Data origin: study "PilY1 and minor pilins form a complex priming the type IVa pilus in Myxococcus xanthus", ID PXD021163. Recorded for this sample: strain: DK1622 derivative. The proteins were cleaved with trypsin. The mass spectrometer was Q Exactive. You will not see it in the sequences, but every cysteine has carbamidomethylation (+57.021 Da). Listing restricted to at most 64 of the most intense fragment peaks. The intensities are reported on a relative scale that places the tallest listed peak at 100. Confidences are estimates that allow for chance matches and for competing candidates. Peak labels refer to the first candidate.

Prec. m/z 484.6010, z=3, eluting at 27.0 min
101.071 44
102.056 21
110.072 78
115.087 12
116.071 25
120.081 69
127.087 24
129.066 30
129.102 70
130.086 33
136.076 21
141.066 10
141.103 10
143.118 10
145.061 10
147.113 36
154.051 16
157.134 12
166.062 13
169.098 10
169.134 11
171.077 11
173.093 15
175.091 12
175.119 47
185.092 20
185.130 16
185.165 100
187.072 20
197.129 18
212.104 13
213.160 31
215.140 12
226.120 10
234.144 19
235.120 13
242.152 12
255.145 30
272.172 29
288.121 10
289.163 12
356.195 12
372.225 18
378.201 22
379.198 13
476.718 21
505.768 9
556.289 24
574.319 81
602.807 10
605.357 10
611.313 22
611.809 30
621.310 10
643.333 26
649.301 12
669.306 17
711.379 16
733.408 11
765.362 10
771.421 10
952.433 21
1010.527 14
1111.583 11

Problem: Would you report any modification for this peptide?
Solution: No modification to report.

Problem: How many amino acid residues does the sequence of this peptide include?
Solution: A total of 14 residues.

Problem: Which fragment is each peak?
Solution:
m/z 101.07: immonium Q
m/z 102.06: immonium E
m/z 110.07: immonium H
m/z 129.10: y1-H2O
m/z 130.09: y1-NH3
m/z 147.11: y1
m/z 185.17: a2
m/z 213.16: b2
m/z 234.14: y2
m/z 288.12: internal-TGE
m/z 356.20: y7++
m/z 378.20: y4
m/z 505.77: y10++
m/z 556.29: y11++
m/z 574.32: y6
m/z 611.81: y12-NH3++
m/z 711.38: y7
m/z 1010.53: y10
m/z 1111.58: y11

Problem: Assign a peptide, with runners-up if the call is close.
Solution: VLQTGELHPVGSSK
Match probability: 99%
Competing matches: none

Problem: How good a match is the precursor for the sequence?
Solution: Using the theoretical m/z of 484.5999, one obtains an error of +2.2 ppm.

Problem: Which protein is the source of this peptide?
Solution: Sigma-54 dependent DNA-binding response regulator (MXAN_7143, Q1CWG7), residues 287 to 300.

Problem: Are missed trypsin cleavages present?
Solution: Zero missed sites.